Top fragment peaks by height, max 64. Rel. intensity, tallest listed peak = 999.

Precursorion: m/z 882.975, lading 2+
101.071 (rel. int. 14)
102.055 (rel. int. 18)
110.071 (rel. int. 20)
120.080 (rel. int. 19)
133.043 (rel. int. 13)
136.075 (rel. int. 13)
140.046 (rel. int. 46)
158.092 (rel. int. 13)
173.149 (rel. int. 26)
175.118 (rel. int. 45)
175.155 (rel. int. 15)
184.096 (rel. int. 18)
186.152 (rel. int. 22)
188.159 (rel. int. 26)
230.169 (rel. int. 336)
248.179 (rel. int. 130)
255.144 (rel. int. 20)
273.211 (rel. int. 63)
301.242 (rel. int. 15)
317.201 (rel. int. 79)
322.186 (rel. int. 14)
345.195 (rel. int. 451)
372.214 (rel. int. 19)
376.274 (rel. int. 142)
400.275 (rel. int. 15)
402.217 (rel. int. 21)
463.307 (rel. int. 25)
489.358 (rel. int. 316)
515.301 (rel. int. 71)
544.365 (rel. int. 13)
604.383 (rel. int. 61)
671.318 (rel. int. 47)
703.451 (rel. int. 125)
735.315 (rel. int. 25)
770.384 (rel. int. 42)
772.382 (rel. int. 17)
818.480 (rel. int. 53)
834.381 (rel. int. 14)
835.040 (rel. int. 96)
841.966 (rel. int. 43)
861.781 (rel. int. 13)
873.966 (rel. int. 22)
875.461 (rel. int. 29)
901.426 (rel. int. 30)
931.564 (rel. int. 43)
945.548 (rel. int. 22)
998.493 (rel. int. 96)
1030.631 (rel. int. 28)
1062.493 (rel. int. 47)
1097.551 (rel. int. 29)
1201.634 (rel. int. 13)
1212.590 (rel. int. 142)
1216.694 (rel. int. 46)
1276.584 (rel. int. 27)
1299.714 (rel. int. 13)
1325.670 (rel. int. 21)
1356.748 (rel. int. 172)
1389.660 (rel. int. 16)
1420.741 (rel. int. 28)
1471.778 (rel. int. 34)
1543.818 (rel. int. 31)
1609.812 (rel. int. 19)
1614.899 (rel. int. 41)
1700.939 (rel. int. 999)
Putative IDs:
- [+229.1629]-N[+0.9840]GM[+15.9949]GEVIDVDLK[+229.1629] | 99%
Modified residues: a TMT 6/10/11-plex tag on the N-terminus, deamidation on N1, oxidation on M3 and a TMT 6/10/11-plex tag on K12 | Formula: C70[13C]8H131N15[15N]2O26S | Matched intensity: 53% | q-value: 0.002 | Source protein: RRM domain-containing protein (NEMVEDRAFT_v1g35532, A7RG33) | Location: 116-127
Matched peaks:
101.071 (rel. int. 14) n/a
102.055 (rel. int. 18) imm E
110.071 (rel. int. 20) n/a
120.080 (rel. int. 19) n/a
133.043 (rel. int. 13) n/a
136.075 (rel. int. 13) n/a
140.046 (rel. int. 46) n/a
158.092 (rel. int. 13) n/a
173.149 (rel. int. 26) n/a
175.118 (rel. int. 45) n/a
175.155 (rel. int. 15) n/a
184.096 (rel. int. 18) n/a
186.152 (rel. int. 22) n/a
188.159 (rel. int. 26) n/a
230.169 (rel. int. 336) whole tag
248.179 (rel. int. 130) n/a
255.144 (rel. int. 20) n/a
273.211 (rel. int. 63) n/a
301.242 (rel. int. 15) n/a
317.201 (rel. int. 79) a1
322.186 (rel. int. 14) n/a
345.195 (rel. int. 451) b1
372.214 (rel. int. 19) n/a
376.274 (rel. int. 142) y1
400.275 (rel. int. 15) n/a
402.217 (rel. int. 21) b2
463.307 (rel. int. 25) n/a
489.358 (rel. int. 316) y2
515.301 (rel. int. 71) n/a
544.365 (rel. int. 13) n/a
604.383 (rel. int. 61) y3
671.318 (rel. int. 47) b5-CH4SO
703.451 (rel. int. 125) y4
735.315 (rel. int. 25) b5
770.384 (rel. int. 42) b6-CH4SO
772.382 (rel. int. 17) n/a
818.480 (rel. int. 53) y5
834.381 (rel. int. 14) b6
835.040 (rel. int. 96) n/a
841.966 (rel. int. 43) n/a
861.781 (rel. int. 13) n/a
873.966 (rel. int. 22) precursor-H2O²⁺
875.461 (rel. int. 29) n/a
901.426 (rel. int. 30) n/a
931.564 (rel. int. 43) y6
945.548 (rel. int. 22) n/a
998.493 (rel. int. 96) b8-CH4SO
1030.631 (rel. int. 28) y7
1062.493 (rel. int. 47) b8
1097.551 (rel. int. 29) n/a
1201.634 (rel. int. 13) n/a
1212.590 (rel. int. 142) b10-CH4SO
1216.694 (rel. int. 46) y9
1276.584 (rel. int. 27) b10
1299.714 (rel. int. 13) n/a
1325.670 (rel. int. 21) b11-CH4SO
1356.748 (rel. int. 172) y11-CH4SO
1389.660 (rel. int. 16) b11
1420.741 (rel. int. 28) y11
1471.778 (rel. int. 34) n/a
1543.818 (rel. int. 31) n/a
1609.812 (rel. int. 19) n/a
1614.899 (rel. int. 41) n/a
1700.939 (rel. int. 999) n/a

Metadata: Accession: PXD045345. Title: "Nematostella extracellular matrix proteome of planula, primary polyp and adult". The specimen is from Nematostella vectensis. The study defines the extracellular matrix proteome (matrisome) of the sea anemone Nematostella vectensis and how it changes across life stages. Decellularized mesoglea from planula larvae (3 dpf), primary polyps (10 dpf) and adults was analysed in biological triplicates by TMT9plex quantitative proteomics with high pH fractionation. Recorded for this sample: material: decellularized mesoglea (extracellular matrix). Enzyme: trypsin. Spectra from Q Exactive.